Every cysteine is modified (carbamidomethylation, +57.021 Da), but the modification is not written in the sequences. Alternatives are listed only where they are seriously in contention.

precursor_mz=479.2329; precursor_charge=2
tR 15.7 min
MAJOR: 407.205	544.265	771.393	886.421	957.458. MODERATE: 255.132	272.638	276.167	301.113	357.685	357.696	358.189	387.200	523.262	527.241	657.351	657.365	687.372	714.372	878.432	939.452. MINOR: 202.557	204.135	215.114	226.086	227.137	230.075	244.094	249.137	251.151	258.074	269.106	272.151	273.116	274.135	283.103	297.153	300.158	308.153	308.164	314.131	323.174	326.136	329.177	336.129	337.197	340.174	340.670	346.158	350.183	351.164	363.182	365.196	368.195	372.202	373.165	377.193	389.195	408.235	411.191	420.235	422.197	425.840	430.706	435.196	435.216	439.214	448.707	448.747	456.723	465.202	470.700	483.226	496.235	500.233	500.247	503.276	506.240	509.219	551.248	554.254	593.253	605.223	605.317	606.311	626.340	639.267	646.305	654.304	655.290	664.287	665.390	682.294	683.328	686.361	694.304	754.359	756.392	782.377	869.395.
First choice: ADGGIHMTR
Probability correct: 99%
Runners-up: none
Formula: C38H64N14O13S
Theoretical neutral mass: 956.4498 Da
From protein: Helix-turn-helix DNA-binding protein RodZ (rodZ, A0A0H3C4V7)
Annotation:
- 276.17: y2
- 407.21: y3
- 544.27: y4
- 272.64: y4(2+)
- 657.35: y5
- 329.18: y5(2+)
- 714.37: y6
- 357.69: y6(2+)
- 771.39: y7
- 886.42: y8
- 244.09: b3
- 301.11: b4
- 551.25: b6
- 682.29: b7
- 389.20: y3-H2O
- 527.24: y4-NH3
- 754.36: y7-NH3
- 377.19: y7-H2O(2+)
- 869.40: y8-NH3
- 435.20: y8-NH3(2+)
- 226.09: b3-H2O
- 283.10: b4-H2O
- 664.29: b7-H2O
- 523.26: a6
- 654.30: a7
- 957.46: prec
- 230.08: DGG internal
- 251.15: IH internal
- 269.11: HM internal
- 439.21: GIHM internal

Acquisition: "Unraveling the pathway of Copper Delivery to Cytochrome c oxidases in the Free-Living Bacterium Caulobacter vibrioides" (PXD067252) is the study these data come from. Organism(s): Caulobacter vibrioides NA1000. Recorded for this sample: strain: NA1000; material: whole cells. The peptides come from proteins digested with trypsin. Note that the instrument was timsTOF Pro.